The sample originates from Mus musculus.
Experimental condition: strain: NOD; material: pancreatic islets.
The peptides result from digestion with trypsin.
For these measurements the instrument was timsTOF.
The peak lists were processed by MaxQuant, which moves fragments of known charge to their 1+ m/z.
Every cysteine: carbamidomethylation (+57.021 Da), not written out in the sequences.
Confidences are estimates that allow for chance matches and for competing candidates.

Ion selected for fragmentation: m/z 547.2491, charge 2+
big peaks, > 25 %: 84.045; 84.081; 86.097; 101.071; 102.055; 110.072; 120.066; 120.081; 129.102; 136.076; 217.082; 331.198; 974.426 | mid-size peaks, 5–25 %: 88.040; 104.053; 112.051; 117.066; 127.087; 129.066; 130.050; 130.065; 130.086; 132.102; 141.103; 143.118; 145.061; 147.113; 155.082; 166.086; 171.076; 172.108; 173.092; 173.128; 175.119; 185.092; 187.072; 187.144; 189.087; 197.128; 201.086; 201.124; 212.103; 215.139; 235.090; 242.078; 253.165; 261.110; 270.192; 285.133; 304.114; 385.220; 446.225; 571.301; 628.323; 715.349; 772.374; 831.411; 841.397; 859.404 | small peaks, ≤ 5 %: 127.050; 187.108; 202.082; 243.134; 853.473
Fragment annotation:
* 120.066 = y_1 +T
* 235.090 = y_2 +D
* 270.192 = b_2 +IR
* 385.220 = b_3 +D
* 571.301 = b_4 +W
* 628.323 = b_5 +G
* 715.349 = b_6 +S
* 772.374 = b_7 +G
* 859.404 = b_8 +S
* 974.426 = b_9 +D
* 102.055 = y_1-H2O
* 217.082 = y_2-H2O
* 304.114 = y_3-H2O
* 253.165 = b_2-NH3
* 841.397 = b_8-H2O
* 831.411 = a_8
* 202.082 = GSG internal
* 86.097 = imm L/I
* 88.040 = imm D
Suggested sequence: IRDWGSGSDT, firm, 99%
Mods: none
Molecular formula: C45H68N14O18
Error: +0.0 ppm
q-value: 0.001
Protein match: Sarcoplasmic/endoplasmic reticulum calcium ATPase 3 (Atp2a3, Q64518)
Position in protein: 549-558
Taxon: Mus musculus
Observed mass: 1092.484 Da
Peptide ends: one end was not made by the enzyme